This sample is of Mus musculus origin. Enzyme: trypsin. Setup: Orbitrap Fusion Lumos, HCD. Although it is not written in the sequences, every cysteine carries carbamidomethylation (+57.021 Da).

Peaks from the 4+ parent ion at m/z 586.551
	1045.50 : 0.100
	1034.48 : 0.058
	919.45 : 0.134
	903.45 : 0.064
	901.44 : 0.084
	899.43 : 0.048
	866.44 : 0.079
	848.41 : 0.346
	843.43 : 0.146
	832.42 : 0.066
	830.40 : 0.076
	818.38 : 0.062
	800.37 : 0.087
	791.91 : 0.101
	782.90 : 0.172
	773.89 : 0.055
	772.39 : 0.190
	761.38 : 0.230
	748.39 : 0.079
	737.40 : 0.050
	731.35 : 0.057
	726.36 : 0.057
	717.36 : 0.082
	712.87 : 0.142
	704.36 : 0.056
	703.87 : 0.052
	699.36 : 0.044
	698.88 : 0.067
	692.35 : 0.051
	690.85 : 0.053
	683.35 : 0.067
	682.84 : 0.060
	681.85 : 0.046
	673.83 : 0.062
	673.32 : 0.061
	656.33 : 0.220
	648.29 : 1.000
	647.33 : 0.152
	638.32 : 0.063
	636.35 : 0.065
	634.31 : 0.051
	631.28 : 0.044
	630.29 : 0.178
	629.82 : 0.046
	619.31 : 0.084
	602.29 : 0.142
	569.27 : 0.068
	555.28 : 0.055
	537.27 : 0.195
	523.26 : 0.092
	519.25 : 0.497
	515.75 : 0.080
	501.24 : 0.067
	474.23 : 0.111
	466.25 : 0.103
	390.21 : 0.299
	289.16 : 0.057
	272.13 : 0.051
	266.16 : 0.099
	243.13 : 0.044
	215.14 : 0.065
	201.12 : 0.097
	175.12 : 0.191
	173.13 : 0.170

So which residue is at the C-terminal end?
Arginine, symbol R.

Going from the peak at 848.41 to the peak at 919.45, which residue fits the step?
The residue mass of alanine (A) is 71.04, which matches the gap of 71.04.

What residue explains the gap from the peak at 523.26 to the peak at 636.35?
Delta = 113.09; match: leucine or isoleucine (L/I) (residue mass 113.08).

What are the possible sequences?
HKQELTEKDTTIASLEETNR [99%]

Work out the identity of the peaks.
175.12	y1
289.16	y2
390.21	y3
519.25	y4
648.29	y5
761.38	y6
848.41	y7
919.45	y8
266.16	b2
523.26	b4
636.35	b5
737.40	b6
866.44	b7
555.28	b9²⁺
656.33	b11²⁺
712.87	b12²⁺
748.39	b13²⁺
791.91	b14²⁺
501.24	y4-H2O
630.29	y5-H2O
830.40	y7-H2O
901.44	y8-H2O
647.33	b11-H2O²⁺
703.87	b12-H2O²⁺
704.36	b12-NH3²⁺
782.90	b14-H2O²⁺
173.13	SL-CO internal
201.12	SL internal
215.14	LT internal
243.13	EL internal

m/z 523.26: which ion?
m/z 523.26, ion b4, the first 4 residues (HKQE), charge 1+.

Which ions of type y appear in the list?
y1, y2, y3, y4, y5, y6, y7 and y8.